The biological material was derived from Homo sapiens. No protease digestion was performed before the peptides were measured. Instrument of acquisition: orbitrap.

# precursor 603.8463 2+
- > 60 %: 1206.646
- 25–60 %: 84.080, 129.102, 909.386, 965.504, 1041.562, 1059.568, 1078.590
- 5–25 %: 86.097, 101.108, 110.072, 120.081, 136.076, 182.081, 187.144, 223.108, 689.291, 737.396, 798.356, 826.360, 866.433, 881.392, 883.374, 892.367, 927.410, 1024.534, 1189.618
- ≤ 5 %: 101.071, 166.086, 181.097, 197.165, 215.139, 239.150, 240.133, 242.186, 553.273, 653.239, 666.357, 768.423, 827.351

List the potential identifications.
1. KLVEAIRTNY	99%

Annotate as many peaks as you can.
182.081: y1, 553.273: y4, 666.357: y5, 737.396: y6, 866.433: y7, 965.504: y8, 1078.590: y9, 242.186: b2, 101.108: a1, 84.080: immonium K-NH3, 86.097: immonium L/I, 136.076: immonium Y